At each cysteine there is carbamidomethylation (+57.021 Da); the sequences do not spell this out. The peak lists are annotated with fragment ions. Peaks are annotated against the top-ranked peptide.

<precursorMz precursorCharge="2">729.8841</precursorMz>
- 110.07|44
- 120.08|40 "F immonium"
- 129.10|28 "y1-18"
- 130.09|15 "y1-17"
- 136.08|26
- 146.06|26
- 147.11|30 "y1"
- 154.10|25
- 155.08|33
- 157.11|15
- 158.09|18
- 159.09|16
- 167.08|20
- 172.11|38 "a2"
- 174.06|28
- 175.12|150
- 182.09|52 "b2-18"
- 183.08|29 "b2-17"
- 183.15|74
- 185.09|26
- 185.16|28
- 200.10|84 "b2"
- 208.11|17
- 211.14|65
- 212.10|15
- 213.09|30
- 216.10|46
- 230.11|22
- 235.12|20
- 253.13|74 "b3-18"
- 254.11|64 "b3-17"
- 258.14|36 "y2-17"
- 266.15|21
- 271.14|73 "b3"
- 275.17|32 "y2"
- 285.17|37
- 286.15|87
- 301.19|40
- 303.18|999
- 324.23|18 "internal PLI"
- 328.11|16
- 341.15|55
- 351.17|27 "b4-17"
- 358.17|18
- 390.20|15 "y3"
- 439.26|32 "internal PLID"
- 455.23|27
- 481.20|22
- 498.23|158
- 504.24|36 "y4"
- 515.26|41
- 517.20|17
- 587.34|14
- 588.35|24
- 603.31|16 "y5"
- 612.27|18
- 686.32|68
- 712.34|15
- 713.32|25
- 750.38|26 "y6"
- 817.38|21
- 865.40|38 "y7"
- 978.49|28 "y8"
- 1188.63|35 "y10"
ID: QAAPLIDFVNDQK (very high)
Molecular formula: C65H103N17O21
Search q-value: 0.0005
Neutral mass: 1457.754 Da

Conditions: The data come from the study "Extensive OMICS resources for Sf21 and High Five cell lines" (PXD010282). Species in the dataset: Spodoptera frugiperda and Trichoplusia ni. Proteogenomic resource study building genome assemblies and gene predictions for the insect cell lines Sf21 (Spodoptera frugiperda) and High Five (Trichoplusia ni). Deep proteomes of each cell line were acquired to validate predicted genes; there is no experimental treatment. Conditions of this sample: strain: Sf21; material: cells; extract: tryptic peptides, high pH reversed-phase prefractionated; method: MaxQuant Andromeda peak list, HCD FTMS. The proteins were cleaved with trypsin. Note that fragments of known charge are reported as if singly charged.